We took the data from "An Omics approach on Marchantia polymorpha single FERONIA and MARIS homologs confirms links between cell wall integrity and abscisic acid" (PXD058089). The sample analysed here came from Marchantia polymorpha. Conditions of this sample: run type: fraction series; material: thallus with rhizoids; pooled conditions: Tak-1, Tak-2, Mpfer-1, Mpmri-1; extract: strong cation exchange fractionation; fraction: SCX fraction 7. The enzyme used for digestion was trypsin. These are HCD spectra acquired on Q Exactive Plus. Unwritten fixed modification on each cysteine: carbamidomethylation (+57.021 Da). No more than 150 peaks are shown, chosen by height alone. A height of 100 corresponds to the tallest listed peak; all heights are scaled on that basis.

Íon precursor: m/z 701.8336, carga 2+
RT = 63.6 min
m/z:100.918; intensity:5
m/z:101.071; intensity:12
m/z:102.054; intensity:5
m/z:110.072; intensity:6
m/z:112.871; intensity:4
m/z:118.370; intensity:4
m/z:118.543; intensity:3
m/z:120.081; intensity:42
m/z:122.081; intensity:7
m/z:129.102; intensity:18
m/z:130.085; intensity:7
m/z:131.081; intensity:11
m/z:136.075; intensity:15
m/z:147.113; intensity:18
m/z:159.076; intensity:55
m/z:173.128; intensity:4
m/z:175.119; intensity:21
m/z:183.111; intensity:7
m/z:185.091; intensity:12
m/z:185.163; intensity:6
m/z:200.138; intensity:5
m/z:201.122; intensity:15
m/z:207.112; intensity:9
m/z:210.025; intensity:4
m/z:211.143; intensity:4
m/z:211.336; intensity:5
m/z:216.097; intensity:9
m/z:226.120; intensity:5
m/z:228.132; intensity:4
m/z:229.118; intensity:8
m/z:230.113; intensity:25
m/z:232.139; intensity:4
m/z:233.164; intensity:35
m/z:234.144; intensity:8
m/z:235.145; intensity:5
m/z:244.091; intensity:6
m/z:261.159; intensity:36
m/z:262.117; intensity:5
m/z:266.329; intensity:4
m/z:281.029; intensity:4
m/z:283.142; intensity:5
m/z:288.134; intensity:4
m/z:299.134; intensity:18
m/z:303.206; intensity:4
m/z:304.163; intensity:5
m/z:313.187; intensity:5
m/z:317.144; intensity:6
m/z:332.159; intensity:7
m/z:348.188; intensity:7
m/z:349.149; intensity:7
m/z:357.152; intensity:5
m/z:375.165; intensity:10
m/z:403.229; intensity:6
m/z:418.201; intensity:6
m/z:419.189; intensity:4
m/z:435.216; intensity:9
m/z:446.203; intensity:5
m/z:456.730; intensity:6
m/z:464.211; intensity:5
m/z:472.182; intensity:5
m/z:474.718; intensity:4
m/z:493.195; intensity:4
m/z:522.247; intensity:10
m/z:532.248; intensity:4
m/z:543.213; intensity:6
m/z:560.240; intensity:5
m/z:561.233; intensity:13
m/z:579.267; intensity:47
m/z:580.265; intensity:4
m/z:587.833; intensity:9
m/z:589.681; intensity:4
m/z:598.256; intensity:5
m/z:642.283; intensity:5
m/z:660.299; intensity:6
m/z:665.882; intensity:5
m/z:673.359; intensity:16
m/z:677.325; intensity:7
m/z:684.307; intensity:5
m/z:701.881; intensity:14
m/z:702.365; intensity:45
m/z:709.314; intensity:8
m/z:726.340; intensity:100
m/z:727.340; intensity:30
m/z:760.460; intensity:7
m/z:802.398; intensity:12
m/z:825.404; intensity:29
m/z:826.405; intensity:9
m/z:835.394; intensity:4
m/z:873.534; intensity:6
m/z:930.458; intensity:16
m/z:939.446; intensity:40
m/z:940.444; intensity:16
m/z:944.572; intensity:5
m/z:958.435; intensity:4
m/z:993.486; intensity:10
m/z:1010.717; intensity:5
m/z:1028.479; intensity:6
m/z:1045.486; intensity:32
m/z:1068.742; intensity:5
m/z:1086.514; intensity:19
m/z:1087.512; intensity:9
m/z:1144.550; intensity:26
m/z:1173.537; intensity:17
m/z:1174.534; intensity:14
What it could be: {"TGASFNVFGSSNSK": "99%"}
Molecular formula: C60H91N17O22; Theoretical neutral mass: 1401.6525 Da; Explained intensity: 51%; Backbone bonds with an ion: 12 of 13; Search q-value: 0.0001; Residues the ladder does not order: T1-G2
Fragment assignments: 120.081 (Imm-F); 129.102 (y1-H2O); 130.085 (y1-NH3); 131.081 (a2); 147.113 (y1); 159.076 (b2); 216.097 (GAS internal); 230.113 (b3); 234.144 (y2); 262.117 (FN internal); 299.134 (b4-H2O); 304.163 (VFG internal); 317.144 (b4); 348.188 (y3); 349.149 (SFN internal); 435.216 (y4); 446.203 (b5-H2O); 464.211 (b5); 522.247 (y5); 560.240 (b6-H2O); 561.233 (b6-NH3); 579.267 (y6); 660.299 (b7-NH3); 677.325 (b7); 709.314 (y7-NH3); 726.340 (y7); 727.340 (y7 13C); 825.404 (y8); 826.405 (y8 13C); 939.446 (y9); 940.444 (y9 13C); 1086.514 (y10); 1087.512 (y10 13C); 1173.537 (y11); 1174.534 (y11 13C)